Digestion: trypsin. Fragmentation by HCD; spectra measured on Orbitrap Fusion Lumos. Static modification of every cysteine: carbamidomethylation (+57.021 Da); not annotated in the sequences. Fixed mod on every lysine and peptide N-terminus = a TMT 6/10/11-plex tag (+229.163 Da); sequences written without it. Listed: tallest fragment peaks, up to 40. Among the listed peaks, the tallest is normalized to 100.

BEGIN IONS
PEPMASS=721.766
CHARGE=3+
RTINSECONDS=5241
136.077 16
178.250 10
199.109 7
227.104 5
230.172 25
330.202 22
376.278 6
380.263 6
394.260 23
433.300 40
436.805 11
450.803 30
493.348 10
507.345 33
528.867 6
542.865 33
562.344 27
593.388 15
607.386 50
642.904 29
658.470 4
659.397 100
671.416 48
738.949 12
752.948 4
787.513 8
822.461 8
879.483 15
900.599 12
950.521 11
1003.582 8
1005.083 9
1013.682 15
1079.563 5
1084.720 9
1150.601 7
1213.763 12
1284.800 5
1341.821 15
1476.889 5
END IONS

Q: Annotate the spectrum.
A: 376.278 y1 +K, 433.300 y2 +G, 562.344 y3 +E, 659.397 y4 +P, 330.202 y4²⁺, 822.461 y5 +Y, 879.483 y6 +G, 950.521 y7 +A, 1079.563 y8 +E, 1150.601 y9 +A, 658.470 b2 +AK, 787.513 b3 +E, 394.260 b3²⁺, 900.599 b4 +L, 450.803 b4²⁺, 1013.682 b5 +L, 507.345 b5²⁺, 1084.720 b6 +A, 542.865 b6²⁺, 1213.763 b7 +E, 607.386 b7²⁺, 1284.800 b8 +A, 642.904 b8²⁺, 1341.821 b9 +G, 671.416 b9²⁺, 752.948 b10²⁺ +Y, 199.109 internal PE-CO, 227.104 internal PE, 136.077 immonium Y, 230.172 intact tag

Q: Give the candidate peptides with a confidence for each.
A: AKELLAEAGYPEGK
Confidence: near certain

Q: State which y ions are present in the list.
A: y1, y2, y3, y4, y5, y6, y7, y8 and y9.

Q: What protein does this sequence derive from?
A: Extracellular solute-binding protein family 5 (Dhaf_3016, B8FZX8), residues 374 to 387.

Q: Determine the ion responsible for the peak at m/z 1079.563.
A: It is y8 at m/z 1079.563: the last 8 residues (EAGYPEGK), charge 1+.

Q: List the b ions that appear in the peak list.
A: b2, b3, b4, b5, b6, b7, b8, b9 and b10.